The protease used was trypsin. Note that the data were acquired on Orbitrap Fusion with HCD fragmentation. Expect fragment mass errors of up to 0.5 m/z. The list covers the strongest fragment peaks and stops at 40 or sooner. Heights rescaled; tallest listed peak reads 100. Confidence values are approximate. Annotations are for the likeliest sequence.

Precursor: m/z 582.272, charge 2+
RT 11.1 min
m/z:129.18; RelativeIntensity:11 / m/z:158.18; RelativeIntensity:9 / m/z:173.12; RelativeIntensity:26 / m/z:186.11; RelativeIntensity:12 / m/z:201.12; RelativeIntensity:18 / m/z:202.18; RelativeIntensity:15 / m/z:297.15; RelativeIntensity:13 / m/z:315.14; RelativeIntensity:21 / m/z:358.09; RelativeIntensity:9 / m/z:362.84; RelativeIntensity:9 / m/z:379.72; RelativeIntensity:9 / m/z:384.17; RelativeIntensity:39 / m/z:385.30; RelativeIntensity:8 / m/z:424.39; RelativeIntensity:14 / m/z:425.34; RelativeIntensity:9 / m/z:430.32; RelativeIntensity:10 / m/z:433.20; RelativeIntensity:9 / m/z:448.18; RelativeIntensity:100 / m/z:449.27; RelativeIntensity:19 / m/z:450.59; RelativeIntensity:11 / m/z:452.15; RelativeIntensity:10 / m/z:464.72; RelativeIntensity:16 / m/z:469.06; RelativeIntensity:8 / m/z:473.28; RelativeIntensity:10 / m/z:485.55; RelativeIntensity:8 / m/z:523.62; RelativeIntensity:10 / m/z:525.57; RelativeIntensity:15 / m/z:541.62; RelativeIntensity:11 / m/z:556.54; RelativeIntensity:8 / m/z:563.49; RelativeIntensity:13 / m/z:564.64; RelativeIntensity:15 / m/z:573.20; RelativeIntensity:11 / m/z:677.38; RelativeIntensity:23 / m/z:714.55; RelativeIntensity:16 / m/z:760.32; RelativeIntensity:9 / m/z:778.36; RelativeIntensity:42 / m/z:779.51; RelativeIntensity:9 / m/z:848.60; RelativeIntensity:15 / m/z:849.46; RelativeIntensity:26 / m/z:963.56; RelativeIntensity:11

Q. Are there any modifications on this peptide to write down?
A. Yes, it carries oxidation on M10.

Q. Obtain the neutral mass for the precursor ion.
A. The calculation (m/z − 1.00728) × 2 returns 1162.529 Da.

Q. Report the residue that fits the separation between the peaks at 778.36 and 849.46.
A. Difference 71.10, in line with alanine (A) (residue mass 71.04).

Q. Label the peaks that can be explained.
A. y4 at 448.18, y5 +D at 563.49, y6 +N at 677.38, y7 +T at 778.36, y8 +A at 849.46, y9 +N at 963.56, b2 +LS at 201.12, b3 +N at 315.14, y1-H2O at 129.18, y4-H2O at 430.32, y7-H2O at 760.32, b3-H2O at 297.15, a2 at 173.12, y4+i at 449.27, y7+i at 779.51

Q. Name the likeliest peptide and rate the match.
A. LSNATNDPGM[Oxidation]K
How sure: 98%
Could also be: none found

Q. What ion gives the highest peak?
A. m/z 448.18 corresponds to y4, i.e. the last 4 residues (PGMK), charge 1+.

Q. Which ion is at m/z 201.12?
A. That peak, m/z 201.12, is b2: the first 2 residues (LS), charge 1+.

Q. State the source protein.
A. Catalase (BK022_07855, A0A1S1P294), residues 169 to 179 (not unique: other genes encoding it, 2).

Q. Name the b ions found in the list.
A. b2 and b3.